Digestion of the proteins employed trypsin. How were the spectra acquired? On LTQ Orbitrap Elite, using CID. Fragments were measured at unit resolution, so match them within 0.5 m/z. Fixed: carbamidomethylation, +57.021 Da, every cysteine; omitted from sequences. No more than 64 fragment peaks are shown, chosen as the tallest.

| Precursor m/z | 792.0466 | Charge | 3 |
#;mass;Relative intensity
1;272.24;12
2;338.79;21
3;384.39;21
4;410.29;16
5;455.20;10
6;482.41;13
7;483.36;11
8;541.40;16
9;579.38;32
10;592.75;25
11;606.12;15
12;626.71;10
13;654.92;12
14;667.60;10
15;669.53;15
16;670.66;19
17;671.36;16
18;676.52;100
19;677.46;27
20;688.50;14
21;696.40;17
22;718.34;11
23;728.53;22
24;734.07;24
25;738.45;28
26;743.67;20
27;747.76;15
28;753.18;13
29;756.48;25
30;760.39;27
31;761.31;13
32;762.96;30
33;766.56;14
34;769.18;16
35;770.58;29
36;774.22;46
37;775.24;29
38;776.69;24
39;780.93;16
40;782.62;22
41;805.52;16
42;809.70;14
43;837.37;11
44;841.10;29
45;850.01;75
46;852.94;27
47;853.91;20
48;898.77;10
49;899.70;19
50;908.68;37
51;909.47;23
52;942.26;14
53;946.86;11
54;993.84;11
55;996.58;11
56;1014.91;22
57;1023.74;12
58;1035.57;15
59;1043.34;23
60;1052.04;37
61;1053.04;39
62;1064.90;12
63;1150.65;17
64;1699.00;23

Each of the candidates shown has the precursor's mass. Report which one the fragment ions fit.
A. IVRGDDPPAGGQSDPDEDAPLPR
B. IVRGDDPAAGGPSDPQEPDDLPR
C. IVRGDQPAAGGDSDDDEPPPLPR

C fits best.

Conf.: secure
Fragment ions: [(272.24, "y2"), (482.41, "y4"), (579.38, "y5"), (676.52, "y6"), (338.79, "y6++"), (805.52, "y7"), (1035.57, "y9"), (1150.65, "y10"), (734.07, "y14++"), (541.40, "b5"), (669.53, "b6"), (766.56, "b7"), (908.68, "b9"), (455.20, "b9++"), (670.66, "b14++"), (1699.00, "b17"), (850.01, "b17++"), (898.77, "b18++"), (1052.04, "b21++"), (776.69, "b16-H2O++"), (841.10, "b17-H2O++"), (1043.34, "b21-H2O++"), (677.46, "y6 M+1")]